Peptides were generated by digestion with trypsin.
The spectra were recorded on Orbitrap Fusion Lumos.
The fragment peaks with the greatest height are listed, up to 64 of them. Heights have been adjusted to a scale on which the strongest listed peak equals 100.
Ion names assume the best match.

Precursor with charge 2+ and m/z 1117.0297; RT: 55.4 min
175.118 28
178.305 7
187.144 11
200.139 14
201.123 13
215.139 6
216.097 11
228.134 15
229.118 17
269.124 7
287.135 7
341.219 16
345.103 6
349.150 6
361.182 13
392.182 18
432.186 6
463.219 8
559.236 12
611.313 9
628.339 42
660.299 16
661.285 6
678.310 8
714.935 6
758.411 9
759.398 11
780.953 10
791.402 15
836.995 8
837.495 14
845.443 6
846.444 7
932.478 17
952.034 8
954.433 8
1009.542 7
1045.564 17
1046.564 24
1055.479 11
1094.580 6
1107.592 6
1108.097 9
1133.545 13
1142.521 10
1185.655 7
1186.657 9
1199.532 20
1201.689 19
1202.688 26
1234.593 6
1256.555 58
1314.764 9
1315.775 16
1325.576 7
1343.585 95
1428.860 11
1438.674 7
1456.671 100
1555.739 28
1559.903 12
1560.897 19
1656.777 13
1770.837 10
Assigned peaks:
ion	m/z
y1 +R	175.12
y8	954.43
y9 +T	1055.48
y10 +S	1142.52
y11 +G	1199.53
y12 +G	1256.56
y13 +S	1343.59
y14 +L	1456.67
y15 +V	1555.74
y16 +T	1656.78
y17 +N	1770.84
b2 +DL	229.12
b3 +Y	392.18
b4 +A	463.22
b6 +NT	678.31
y13-H2O	1325.58
b6-H2O	660.30
b6-NH3	661.29
a2	201.12
int NT	216.10
int ANT-H2O	269.12
int ANT	287.14
int YAN	349.15
First choice: DLYANTVLSGGSTM(ox)YPGISDR
Match confidence: 0.98
Modified residues: oxidation on M14; Monoisotopic mass: 2232.0369 Da; Error: +3.6 ppm; Share of listed intensity explained: 51%; Bond coverage: 13 of 20; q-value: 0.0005